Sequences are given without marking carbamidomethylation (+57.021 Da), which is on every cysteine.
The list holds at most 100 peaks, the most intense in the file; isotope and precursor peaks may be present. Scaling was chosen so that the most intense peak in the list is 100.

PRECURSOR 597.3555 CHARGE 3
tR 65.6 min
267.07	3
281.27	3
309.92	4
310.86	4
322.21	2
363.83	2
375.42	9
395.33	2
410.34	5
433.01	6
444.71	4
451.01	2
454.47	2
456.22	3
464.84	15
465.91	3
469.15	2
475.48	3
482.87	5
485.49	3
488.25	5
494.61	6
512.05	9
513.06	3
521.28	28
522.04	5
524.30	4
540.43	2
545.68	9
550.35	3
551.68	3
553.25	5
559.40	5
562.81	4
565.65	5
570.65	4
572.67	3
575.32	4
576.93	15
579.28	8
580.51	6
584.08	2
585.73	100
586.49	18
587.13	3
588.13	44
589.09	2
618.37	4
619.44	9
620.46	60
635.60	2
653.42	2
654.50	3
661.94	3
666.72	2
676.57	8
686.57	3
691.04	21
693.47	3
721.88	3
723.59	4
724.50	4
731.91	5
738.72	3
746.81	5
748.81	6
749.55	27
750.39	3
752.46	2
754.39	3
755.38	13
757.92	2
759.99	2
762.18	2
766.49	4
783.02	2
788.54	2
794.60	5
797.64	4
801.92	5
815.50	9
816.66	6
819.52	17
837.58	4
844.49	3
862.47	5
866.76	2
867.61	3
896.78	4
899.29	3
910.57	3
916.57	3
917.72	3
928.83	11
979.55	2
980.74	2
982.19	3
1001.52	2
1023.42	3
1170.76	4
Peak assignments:
| m/z | ion |
|---|---|
| 281.27 | y2 +QK(+6.02) |
| 410.34 | y3 +E |
| 620.46 | y5 +PI |
| 749.55 | y6 +E |
| 375.42 | y6(2+) |
| 693.47 | y12(2+) |
| 686.57 | b6 |
| 815.50 | b7 +E |
| 928.83 | b8 +L |
| 464.84 | b8(2+) |
| 521.28 | b9(2+) +L |
| 1170.76 | b10 +E |
| 585.73 | b10(2+) |
| 691.04 | b12(2+) +PI |
| 755.38 | b13(2+) +E |
| 819.52 | b14(2+) +Q |
| 576.93 | b10-18(2+) |
| 750.39 | y6+i |
| 816.66 | b7+i |
Assignment: EIR(+6.02)PALELLEPIEQK(+6.02) [0.99]
Elemental formula: C68[13C]12H136N20O25
Backbone bonds with an ion: 9 of 14
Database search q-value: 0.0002
Protein: Rab GDP dissociation inhibitor beta (Gdi2, Q61598)
Organism: Mus musculus
Measured neutral mass: 1789.045 Da
Order taken from the database: E1-R3, P4-L6, P11-I12

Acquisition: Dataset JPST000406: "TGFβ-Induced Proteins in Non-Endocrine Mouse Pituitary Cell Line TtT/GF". Sample organism: Mus musculus. Sample details: strain: TtT/GF; material: cultured cells; silac mix: vehicle (light) and TGFβ (heavy); fraction: fraction 3. Proteins were subjected to digestion with trypsin. The experiment used LTQ Orbitrap as its mass spectrometer. Fragment tolerance: 0.5 m/z.